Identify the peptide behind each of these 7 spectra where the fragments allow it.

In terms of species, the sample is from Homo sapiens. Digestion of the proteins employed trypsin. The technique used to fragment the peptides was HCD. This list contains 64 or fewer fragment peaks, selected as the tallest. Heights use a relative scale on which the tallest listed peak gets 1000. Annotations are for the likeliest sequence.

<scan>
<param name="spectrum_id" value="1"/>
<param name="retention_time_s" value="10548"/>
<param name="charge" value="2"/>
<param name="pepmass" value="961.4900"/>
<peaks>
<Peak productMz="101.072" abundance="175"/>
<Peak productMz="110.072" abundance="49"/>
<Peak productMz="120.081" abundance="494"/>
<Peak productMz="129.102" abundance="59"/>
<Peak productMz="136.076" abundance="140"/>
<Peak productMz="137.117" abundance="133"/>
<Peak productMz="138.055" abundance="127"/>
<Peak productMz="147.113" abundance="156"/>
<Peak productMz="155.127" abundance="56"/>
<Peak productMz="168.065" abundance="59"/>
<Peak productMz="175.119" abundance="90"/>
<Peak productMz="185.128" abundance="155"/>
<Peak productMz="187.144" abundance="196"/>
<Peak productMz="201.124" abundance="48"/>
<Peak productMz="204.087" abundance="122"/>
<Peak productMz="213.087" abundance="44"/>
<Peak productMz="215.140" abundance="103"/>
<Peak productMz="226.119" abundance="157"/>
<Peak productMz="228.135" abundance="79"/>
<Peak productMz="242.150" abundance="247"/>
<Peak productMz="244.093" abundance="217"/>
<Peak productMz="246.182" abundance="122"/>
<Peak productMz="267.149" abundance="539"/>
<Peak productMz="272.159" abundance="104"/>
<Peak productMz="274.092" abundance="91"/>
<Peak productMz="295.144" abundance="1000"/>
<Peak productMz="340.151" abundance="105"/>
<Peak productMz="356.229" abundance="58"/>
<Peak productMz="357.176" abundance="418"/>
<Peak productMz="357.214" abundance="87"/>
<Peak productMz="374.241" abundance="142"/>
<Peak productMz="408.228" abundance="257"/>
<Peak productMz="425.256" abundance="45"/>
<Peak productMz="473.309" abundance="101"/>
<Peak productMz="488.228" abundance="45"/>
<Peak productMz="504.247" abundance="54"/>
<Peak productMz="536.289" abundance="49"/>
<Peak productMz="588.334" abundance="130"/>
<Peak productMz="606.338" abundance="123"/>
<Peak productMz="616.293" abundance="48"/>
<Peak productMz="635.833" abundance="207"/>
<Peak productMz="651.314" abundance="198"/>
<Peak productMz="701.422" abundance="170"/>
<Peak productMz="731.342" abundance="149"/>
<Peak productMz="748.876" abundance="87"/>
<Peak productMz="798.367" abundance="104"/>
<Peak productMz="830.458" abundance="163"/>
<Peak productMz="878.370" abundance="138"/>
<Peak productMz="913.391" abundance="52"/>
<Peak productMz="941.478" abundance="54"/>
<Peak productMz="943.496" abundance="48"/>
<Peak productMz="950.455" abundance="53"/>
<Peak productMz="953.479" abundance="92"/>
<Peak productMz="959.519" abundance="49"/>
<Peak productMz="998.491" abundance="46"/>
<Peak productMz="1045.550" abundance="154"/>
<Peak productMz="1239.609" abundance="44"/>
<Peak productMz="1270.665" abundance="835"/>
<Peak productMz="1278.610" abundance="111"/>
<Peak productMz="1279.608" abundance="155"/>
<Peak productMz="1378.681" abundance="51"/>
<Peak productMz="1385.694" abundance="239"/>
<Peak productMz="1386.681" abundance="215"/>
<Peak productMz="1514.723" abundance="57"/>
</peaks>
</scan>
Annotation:
y1 +K 147.113
y2 +V 246.182
y3 +Q 374.241
y4 +V 473.309
y5 +D 588.334
y6 +L 701.422
y7 +E 830.458
y9 +SQ 1045.550
y11 +PQ 1270.665
y11²⁺ 635.833
y12 +D 1385.694
b2 +FF 295.144
b3 +L 408.228
b4 +Q 536.289
b5 +D 651.314
y1-H2O 129.102
y3-H2O 356.229
y3-NH3 357.214
b6-NH3 731.342
a2 267.149
internal-DP 213.087
internal-PQ 226.119
internal-VQ 228.135
internal-LQ 242.150
internal-QD 244.093
internal-LQD 357.176
internal-FLQD 504.247
immonium Q 101.072
immonium F 120.081
Possible identities:
1. FFLQDPQSQELDVQVK with an M+1 precursor (confidence 90%)
Modified residues: none | Elemental formula: C87H133N21O28 | Calculated mass: 1919.9629 Da | Bond coverage: 12 of 15 | Species: Homo sapiens | Residues the ladder does not order: P6-Q7, S8-Q9

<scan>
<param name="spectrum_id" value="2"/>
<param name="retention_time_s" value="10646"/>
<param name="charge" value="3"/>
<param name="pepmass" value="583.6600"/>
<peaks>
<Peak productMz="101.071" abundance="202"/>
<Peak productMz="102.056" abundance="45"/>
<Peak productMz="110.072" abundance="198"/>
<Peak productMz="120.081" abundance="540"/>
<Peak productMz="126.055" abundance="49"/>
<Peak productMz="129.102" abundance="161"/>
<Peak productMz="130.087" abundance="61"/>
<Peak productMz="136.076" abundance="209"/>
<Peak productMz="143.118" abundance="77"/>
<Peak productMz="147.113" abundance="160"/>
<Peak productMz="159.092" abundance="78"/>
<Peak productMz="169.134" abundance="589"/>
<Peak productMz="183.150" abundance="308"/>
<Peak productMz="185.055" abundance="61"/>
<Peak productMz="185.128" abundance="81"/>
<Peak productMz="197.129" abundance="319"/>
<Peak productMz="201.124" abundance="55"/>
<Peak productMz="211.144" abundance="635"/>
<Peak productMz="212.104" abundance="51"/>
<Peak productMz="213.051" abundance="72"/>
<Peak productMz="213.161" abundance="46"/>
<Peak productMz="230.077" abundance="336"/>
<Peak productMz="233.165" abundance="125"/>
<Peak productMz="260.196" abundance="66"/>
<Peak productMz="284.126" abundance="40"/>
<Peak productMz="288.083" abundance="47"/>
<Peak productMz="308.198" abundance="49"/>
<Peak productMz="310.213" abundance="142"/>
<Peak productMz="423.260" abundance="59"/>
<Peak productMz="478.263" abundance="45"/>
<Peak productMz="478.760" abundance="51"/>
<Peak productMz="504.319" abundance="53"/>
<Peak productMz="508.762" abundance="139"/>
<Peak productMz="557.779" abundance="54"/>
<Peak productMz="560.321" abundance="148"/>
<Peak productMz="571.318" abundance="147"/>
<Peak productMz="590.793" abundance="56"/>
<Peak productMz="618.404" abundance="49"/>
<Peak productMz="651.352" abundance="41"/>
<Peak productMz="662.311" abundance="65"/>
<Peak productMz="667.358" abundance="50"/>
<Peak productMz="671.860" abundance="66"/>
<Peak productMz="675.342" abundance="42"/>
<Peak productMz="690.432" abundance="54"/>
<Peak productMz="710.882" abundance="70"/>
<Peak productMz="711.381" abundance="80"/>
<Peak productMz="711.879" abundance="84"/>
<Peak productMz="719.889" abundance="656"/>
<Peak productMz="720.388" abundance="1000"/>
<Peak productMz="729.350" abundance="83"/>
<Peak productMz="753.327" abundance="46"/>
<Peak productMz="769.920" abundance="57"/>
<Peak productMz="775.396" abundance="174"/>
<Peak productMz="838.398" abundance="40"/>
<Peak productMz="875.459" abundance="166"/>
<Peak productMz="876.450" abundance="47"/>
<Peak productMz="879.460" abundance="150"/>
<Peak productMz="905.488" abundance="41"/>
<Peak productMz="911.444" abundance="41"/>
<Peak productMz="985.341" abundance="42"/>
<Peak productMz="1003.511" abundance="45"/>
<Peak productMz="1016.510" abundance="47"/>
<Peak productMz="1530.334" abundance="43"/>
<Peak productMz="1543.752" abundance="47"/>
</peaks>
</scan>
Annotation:
y1 +K 147.113
y2 +L 260.196
y3 +Y 423.260
y4 +H 560.321
y5 +D 675.342
y7 +SL 875.459
y8 +Q 1003.511
y11²⁺ +PLQ[Deamidated] 671.860
y12²⁺ +P 720.388
y13²⁺ +V 769.920
b2 +LP 211.144
b3 +V 310.213
b5 +PP 504.319
y1-H2O 129.102
y1-NH3 130.087
y9-H2O²⁺ 557.779
y12-H2O²⁺ 711.381
y12-NH3²⁺ 711.879
a2 183.150
internal-PV-CO 169.134
internal-PV 197.129
internal-SL 201.124
internal-PPL 308.198
immonium Q 101.071
immonium H 110.072
immonium Y 136.076
Possible identities:
1. LPVPPLQ[Deamidated]QSLDHYLK (confidence 90%)
2. LPVPPLQQ[Deamidated]SLDHYLK (confidence 5%)
Positional isomers that this scan does not fully resolve.
Modified residues: deamidation on Q7 | Elemental formula: C82H129N19O23 | Calculated mass: 1747.9509 Da | Mass error: +4.2 ppm | Bond coverage: 11 of 14 | Species: Homo sapiens | Residues the ladder does not order: L1-P2, L6-Q7, S9-L10

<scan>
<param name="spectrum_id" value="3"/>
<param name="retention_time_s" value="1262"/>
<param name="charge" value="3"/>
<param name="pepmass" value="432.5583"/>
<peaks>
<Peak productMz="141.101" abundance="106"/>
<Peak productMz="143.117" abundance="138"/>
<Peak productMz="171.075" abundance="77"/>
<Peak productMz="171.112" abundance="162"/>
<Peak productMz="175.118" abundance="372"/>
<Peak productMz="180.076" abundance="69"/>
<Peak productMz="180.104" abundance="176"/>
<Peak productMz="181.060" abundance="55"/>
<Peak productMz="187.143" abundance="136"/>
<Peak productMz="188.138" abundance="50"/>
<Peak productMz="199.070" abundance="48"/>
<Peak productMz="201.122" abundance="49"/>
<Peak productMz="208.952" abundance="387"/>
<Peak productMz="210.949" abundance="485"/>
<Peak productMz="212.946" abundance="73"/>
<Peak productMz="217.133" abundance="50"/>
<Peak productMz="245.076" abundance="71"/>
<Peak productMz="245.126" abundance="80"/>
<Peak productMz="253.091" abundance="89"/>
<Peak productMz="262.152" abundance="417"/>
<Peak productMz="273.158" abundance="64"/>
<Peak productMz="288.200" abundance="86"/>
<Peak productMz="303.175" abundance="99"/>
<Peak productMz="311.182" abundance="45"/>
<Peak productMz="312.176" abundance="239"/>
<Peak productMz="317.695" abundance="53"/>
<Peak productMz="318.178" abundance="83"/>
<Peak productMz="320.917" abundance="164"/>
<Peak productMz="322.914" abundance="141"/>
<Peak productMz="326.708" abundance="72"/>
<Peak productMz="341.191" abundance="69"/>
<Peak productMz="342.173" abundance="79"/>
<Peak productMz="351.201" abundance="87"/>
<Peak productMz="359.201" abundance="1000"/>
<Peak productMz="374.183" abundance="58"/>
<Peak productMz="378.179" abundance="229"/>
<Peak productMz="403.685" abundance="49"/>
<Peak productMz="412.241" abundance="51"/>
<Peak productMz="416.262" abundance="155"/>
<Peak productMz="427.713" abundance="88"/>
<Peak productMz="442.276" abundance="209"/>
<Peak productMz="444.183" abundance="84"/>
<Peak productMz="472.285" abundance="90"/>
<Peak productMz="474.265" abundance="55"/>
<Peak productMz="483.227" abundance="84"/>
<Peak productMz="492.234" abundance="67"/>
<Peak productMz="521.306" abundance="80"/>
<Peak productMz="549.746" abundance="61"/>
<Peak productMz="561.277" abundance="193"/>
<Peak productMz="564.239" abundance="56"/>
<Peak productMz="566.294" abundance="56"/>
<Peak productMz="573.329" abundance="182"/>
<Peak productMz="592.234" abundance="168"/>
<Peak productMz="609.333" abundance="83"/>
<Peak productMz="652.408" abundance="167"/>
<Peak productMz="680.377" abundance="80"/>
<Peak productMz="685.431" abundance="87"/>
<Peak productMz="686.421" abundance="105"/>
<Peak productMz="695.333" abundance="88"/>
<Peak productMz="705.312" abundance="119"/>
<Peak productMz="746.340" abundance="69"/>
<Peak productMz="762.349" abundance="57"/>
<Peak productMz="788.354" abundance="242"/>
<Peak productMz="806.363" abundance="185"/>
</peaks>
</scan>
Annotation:
y1 +R 175.118
y2 +S 262.152
y3 +P 359.201
y3²⁺ 180.104
y4 +I 472.285
y5 +T 573.329
y6 +L 686.421
y7²⁺ +H 412.241
b10²⁺ 561.277
y2-NH3 245.126
y3-H2O 341.191
y3-NH3 342.173
b5-H2O 592.234
b6-H2O 705.312
b7-H2O 806.363
b7-H2O²⁺ 403.685
Possible identities:
1. [Acetyl]-ESVDHLTIPSR (confidence 99%)
Modified residues: acetylation on the N-terminus | Elemental formula: C55H90N16O20 | Calculated mass: 1294.6517 Da | Mass error: +1.0 ppm | Bond coverage: 7 of 10 | Species: Homo sapiens | Residues the ladder does not order: E1-D4

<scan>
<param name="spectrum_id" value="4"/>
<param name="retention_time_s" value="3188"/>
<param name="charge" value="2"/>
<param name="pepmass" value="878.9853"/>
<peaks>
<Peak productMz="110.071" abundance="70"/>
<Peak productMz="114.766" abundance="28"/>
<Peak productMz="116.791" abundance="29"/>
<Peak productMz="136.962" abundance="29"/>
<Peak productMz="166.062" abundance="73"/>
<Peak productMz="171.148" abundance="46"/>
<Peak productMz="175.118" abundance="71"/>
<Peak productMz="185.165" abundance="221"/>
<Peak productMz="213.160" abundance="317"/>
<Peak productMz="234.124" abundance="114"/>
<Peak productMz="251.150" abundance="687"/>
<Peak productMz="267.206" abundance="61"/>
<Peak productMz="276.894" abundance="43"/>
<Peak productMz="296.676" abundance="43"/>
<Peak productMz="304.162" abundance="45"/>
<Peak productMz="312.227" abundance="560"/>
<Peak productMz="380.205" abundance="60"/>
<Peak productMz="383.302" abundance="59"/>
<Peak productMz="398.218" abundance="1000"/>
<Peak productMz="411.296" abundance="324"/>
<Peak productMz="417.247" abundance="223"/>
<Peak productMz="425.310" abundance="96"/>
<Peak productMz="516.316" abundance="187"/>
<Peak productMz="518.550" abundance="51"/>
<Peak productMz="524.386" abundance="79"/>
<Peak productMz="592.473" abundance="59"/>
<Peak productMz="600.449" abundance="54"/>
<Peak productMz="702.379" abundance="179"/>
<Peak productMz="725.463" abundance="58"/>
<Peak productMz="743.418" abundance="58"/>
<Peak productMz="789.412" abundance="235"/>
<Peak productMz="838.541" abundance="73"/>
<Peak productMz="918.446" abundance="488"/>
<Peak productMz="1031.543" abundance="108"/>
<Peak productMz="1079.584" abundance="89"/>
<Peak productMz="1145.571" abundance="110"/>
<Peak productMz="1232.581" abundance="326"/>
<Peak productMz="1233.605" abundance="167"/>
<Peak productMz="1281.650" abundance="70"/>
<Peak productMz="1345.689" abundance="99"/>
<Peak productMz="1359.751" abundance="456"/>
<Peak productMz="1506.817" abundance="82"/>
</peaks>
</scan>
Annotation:
y1 +R 175.118
y2 +E 304.162
y3 +L 417.247
y4 +V 516.316
y6 +GE 702.379
y7 +S 789.412
y8 +E 918.446
y9 +I 1031.543
y11 +SN[Deamidated] 1233.605
b2 +LV 213.160
b3 +V 312.227
b4 +V 411.296
b5 +I 524.386
a2 185.165
a4 383.302
Possible identities:
1. LVVVISN[Deamidated]IESGEVLER (confidence 80%)
2. LVVVISNIESGEVLER with an M+1 precursor (confidence 20%)
Deamidation and a 13C precursor both add about 1 Da.
Species: Homo sapiens

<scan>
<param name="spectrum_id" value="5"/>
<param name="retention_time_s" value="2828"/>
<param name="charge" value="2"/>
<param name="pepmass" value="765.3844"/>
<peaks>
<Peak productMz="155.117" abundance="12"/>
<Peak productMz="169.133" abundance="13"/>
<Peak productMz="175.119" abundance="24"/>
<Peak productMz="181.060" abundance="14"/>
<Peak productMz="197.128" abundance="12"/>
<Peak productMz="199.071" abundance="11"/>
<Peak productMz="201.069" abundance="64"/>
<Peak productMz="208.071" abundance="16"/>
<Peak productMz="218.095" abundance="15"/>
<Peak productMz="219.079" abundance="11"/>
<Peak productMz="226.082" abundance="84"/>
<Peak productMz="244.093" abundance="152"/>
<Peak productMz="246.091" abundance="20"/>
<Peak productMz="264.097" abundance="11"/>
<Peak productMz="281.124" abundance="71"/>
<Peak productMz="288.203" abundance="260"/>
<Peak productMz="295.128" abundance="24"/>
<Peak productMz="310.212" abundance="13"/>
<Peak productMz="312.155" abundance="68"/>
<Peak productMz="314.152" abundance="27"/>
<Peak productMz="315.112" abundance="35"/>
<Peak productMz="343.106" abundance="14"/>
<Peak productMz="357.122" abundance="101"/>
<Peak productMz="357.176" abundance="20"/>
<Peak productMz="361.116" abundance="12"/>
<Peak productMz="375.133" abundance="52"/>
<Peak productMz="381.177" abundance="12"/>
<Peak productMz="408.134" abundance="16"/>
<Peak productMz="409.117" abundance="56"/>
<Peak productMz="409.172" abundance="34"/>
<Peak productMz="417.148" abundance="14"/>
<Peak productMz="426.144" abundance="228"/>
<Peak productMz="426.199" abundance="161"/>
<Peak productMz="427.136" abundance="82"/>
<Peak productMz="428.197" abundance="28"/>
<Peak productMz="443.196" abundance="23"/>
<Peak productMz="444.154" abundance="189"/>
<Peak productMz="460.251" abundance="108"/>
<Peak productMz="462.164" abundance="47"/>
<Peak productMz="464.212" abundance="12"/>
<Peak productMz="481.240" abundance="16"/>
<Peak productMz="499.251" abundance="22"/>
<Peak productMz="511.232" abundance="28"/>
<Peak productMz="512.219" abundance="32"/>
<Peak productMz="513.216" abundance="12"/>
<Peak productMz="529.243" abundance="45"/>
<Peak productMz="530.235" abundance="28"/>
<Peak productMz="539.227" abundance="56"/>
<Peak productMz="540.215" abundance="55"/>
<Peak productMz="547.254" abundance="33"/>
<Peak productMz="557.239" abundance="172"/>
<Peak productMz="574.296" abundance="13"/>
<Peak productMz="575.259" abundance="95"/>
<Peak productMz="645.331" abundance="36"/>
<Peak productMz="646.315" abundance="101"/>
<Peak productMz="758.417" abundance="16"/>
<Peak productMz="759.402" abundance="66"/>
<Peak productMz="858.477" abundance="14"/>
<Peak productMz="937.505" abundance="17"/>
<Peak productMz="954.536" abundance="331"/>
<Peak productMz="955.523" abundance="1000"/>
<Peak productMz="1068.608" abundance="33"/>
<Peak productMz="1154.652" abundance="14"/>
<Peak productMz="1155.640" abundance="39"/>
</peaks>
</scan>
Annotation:
y1 +R 175.119
y2 +I 288.203
y4 +GD 460.251
y6 +AN[Deamidated] 646.315
y7 +I 759.402
y8 +V 858.477
y9 +P 955.523
y10 +I 1068.608
y11 +S 1155.640
b2 +EN 244.093
b3 +M 375.133
b4 +S 462.164
b5 +I 575.259
y9-H2O 937.505
b2-H2O 226.082
b3-H2O 357.122
b4-H2O 444.154
b5-H2O 557.239
a5 547.254
internal-PV-CO 169.133
internal-PV 197.128
internal-MS-H2O 201.069
internal-NM-CO 218.095
internal-MS 219.079
internal-NM 246.091
internal-IPV 310.212
internal-IAN[Deamidated]G 357.176
Possible identities:
1. ENMSIPVIAN[Deamidated]GDIR (confidence 99%)
Modified residues: deamidation on N10 | Elemental formula: C64H108N18O23S | Calculated mass: 1528.7555 Da | Mass error: -0.8 ppm | Bond coverage: 10 of 13 | Species: Homo sapiens | Residues the ladder does not order: E1-N2, A9-N10, G11-D12

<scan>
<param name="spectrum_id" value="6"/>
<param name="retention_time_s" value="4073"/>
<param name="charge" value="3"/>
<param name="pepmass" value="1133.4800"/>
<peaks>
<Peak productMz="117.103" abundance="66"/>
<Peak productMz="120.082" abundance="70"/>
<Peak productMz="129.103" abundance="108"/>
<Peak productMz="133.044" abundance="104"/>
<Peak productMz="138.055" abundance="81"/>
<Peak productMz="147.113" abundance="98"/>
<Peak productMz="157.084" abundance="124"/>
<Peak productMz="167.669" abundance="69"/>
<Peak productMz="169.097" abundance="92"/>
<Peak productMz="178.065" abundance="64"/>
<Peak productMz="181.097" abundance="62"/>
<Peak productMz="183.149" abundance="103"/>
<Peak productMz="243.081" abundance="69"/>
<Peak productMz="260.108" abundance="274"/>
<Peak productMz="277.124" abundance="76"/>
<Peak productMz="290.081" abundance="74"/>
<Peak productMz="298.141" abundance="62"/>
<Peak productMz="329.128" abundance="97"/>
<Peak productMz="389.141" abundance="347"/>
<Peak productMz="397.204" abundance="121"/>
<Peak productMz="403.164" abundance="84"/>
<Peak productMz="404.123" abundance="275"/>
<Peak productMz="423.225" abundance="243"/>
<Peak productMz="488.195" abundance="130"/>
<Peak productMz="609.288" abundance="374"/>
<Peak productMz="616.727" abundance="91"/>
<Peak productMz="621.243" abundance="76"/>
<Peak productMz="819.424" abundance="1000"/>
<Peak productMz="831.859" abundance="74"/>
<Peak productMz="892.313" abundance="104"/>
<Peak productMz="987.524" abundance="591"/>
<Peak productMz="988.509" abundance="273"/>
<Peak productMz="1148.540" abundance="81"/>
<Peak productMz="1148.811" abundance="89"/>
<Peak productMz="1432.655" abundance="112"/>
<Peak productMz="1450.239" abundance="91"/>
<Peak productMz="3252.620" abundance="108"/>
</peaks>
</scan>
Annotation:
y1 +K 147.113
y3 +FE 423.225
y5 +GE 609.288
y7 +PI 819.424
y9 +PA 987.524
b2 +VC[Carbamidomethyl] 260.108
y1-H2O 129.103
internal-PA 169.097
internal-C[Carbamidomethyl]E 290.081
internal-C[Carbamidomethyl]PA 329.128
internal-C[Carbamidomethyl]EL 403.164
internal-C[Carbamidomethyl]QD 404.123
immonium F 120.082
immonium C(cam) 133.044
Possible identities:
1. VC[Carbamidomethyl]ELDENNTPMC[Carbamidomethyl]VC[Carbamidomethyl]QDPTSC[Carbamidomethyl]PAPIGEFEK with an M+1 precursor (confidence 90%)
Modified residues: carbamidomethylation on C2, carbamidomethylation on C12, carbamidomethylation on C14 and carbamidomethylation on C20 | Elemental formula: C139H217N37O52S5 | Calculated mass: 3396.4077 Da | Bond coverage: 6 of 28 | Species: Homo sapiens | Residues the ladder does not order: V1-C2, E3-C20, P21-A22, P23-I24, G25-E26, F27-E28

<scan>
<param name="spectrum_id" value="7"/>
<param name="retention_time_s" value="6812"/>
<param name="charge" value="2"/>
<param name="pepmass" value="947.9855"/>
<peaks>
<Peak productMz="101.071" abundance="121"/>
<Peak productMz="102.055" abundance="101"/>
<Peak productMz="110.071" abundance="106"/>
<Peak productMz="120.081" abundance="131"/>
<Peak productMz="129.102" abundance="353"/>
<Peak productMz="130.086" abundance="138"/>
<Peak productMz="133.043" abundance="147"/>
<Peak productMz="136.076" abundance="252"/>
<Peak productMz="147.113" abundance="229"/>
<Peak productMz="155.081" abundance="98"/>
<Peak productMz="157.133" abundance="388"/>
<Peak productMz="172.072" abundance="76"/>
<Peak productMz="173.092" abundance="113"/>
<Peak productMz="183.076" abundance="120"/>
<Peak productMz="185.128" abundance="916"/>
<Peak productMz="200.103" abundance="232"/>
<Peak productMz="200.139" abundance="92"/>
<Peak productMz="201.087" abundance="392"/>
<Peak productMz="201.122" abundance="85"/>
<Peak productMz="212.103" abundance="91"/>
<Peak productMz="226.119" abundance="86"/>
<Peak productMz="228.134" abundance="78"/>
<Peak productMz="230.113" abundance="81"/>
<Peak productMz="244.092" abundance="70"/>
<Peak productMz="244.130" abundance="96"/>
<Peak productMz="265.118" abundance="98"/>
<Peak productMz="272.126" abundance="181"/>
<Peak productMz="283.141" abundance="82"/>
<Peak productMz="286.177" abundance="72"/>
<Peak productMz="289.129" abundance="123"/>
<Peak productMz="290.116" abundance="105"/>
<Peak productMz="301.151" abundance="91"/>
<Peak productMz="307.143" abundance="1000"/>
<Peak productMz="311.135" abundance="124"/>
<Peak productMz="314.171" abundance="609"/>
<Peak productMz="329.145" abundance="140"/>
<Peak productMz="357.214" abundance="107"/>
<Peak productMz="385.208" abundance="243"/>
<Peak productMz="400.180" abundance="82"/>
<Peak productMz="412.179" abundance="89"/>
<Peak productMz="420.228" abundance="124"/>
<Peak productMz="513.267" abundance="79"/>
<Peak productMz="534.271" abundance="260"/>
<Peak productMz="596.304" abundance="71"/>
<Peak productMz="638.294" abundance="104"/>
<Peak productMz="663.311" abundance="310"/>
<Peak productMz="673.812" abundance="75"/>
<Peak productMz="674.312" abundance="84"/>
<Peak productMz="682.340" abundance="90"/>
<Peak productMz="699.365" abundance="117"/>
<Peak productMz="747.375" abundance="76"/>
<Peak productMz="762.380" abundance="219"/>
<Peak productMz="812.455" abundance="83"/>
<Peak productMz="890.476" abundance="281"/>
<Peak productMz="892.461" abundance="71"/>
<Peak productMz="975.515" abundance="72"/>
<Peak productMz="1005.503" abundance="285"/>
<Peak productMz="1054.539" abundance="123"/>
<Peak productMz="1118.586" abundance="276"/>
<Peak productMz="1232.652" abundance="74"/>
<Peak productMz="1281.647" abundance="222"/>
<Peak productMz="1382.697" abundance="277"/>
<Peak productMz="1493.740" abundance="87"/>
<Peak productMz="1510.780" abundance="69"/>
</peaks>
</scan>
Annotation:
y1 +K 147.113
y2 +C[Carbamidomethyl] 307.143
y3 +I 420.228
y4 +N 534.271
y5 +E 663.311
y6 +V 762.380
y9 +LDK 1118.586
y10 +Y 1281.647
y11 +T 1382.697
b2 +LA 185.128
b3 +E 314.171
b4 +A 385.208
b5 +Q 513.267
b11 1232.652
y1-H2O 129.102
y1-NH3 130.086
y2-NH3 290.116
y12-NH3 1493.740
y12-NH3²⁺ 747.375
b6-H2O 596.304
a2 157.133
a3 286.177
a4 357.214
internal-AE-CO 173.092
internal-AE-H2O 183.076
internal-AQ 200.103
internal-NI-CO 200.139
internal-AE 201.087
internal-QT-H2O 212.103
internal-NI 228.134
internal-QT 230.113
internal-EN 244.092
internal-DK 244.130
internal-TY 265.118
internal-AEA 272.126
internal-AQT-H2O 283.141
internal-AQT 301.151
internal-EAQ-H2O 311.135
internal-EAQ 329.145
internal-AEAQ 400.180
immonium Q 101.071
immonium E 102.055
immonium C(cam) 133.043
immonium Y 136.076
Possible identities:
1. LAEAQTYLDKVENIC[Carbamidomethyl]K (confidence 99%)
Modified residues: carbamidomethylation on C15 | Elemental formula: C82H135N21O28S | Calculated mass: 1893.9506 Da | Mass error: +3.1 ppm | Bond coverage: 12 of 15 | Species: Homo sapiens | Residues the ladder does not order: L1-A2, L8-K10